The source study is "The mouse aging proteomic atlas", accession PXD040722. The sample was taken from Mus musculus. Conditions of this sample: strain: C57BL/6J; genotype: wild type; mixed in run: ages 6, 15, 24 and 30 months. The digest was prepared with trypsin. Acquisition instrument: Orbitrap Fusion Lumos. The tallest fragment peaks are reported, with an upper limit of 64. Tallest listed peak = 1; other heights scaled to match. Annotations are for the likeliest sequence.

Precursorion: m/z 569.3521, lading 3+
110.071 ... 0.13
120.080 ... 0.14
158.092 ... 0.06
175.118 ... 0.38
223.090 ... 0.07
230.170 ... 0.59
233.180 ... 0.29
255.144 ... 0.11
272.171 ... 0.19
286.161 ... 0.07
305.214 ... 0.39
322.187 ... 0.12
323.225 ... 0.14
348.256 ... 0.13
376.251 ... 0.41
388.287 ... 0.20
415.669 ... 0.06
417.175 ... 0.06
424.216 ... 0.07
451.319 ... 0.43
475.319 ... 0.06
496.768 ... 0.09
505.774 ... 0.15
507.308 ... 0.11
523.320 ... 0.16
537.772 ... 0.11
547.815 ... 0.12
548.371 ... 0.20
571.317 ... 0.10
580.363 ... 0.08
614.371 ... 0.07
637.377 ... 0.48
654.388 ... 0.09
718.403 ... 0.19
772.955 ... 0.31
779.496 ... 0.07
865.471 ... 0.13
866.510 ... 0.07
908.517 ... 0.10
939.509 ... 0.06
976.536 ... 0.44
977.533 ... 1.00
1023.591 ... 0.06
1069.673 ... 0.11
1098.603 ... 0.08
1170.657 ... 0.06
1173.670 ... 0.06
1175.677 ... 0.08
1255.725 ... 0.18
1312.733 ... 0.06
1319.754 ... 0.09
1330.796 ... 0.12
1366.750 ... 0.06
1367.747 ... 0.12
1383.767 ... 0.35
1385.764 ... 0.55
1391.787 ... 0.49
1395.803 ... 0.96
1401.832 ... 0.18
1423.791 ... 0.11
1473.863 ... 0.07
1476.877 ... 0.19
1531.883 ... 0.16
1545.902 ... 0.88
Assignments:
y1 +K(+304.21) 451.32
y2 +E 580.36
y3 +G 637.38
y6 +FNK(+304.21) 1330.80
b1 +(+304.21)-A 376.25
b2 +F 523.32
b4 +NK(+304.21) 1069.67
b6 +GE 1255.73
a1 348.26
Imm-F 120.08
cleaved tag 305.21
Candidate: (+304.21)-AFNK(+304.21)GEK(+304.21) [0.98]
Formula: C59[13C]21H131N13[15N]6O20; Monoisotopic mass: 1705.0344 Da; Mass error: +0.0 ppm; Matched intensity: 20%; Bonds covered: 5 of 6; Protein's organism: Mus musculus; Measured neutral mass: 1705.034 Da